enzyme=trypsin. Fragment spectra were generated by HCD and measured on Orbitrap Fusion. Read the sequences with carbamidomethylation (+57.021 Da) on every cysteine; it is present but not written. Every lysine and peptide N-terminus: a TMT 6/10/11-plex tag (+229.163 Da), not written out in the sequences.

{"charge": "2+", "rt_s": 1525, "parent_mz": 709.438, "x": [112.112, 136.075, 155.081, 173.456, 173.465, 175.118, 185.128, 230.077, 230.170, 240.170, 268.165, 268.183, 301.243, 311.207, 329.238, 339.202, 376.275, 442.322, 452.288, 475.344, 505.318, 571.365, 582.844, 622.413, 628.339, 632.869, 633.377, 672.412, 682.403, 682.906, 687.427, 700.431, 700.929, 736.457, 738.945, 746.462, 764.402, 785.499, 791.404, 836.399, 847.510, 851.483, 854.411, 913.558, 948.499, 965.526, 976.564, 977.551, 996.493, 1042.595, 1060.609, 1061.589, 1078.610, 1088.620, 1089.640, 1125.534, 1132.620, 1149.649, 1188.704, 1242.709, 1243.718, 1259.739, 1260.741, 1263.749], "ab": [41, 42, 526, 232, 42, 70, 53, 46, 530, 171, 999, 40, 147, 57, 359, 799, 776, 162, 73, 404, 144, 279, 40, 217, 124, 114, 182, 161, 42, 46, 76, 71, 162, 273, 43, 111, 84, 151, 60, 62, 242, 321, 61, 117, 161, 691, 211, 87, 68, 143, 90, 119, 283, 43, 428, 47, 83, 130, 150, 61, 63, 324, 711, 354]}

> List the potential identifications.
VLETLQEK
Confidence in the match: 0.99

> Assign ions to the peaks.
230.170 [cleaved tag] | 301.243 [a1] | 329.238 [b1] | 376.275 [y1] | 442.322 [b2] | 505.318 [y2] | 571.365 [b3] | 633.377 [y3] | 672.412 [b4] | 700.431 [precursor-H2O 2+] | 700.929 [precursor-NH3 2+] | 746.462 [y4] | 785.499 [b5] | 847.510 [y5] | 913.558 [b6] | 1042.595 [b7] | 1089.640 [y7]

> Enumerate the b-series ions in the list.
b1, b2, b3, b4, b5, b6 and b7.

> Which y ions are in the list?
y1, y2, y3, y4, y5 and y7.

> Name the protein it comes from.
Glutamate--cysteine ligase catalytic subunit (GCLC, P48506), residues 74 to 81.